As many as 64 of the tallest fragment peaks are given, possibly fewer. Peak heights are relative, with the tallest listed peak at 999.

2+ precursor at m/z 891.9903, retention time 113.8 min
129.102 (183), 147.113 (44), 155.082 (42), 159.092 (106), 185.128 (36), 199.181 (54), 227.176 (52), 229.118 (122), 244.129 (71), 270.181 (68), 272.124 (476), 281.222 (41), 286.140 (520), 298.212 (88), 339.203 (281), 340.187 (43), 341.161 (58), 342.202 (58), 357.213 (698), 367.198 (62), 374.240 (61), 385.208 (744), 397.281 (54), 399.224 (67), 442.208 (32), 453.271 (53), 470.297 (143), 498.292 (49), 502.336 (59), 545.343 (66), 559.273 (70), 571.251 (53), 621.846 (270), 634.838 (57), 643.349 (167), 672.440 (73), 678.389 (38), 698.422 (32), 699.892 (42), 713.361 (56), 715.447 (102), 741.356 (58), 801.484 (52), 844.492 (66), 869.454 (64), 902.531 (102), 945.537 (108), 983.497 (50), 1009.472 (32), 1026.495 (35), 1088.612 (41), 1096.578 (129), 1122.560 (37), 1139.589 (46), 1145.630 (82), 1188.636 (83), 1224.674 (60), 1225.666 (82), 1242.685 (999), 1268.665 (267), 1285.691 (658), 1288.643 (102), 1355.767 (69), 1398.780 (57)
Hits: {"LDGVIPGWTEGLK[Carbamyl]NIK": "60%"}
Marked peaks: y1-H2O (129.102); y1 (147.113); internal PG (155.082); W immonium (159.092); b2 (229.118); internal GVI (270.181); internal DGV (272.124); b3 (286.140); internal PGW (341.161); y3-NH3 (357.213); b4-H2O (367.198); y3 (374.240); b4 (385.208); internal PGWT (442.208); a5 (470.297); b5 (498.292); y4 (545.343); internal PGWTE (571.251); y11-NH3^2 (634.838); y11^2 (643.349); y6-NH3 (698.422); y12^2 (699.892); y6 (715.447); y7 (844.492); y8 (945.537); y10 (1188.636); y11-NH3 (1268.665); y11 (1285.691); y12 (1398.780)

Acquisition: Protein cleavage by trypsin. Which instrument and fragmentation? Q Exactive HF and HCD.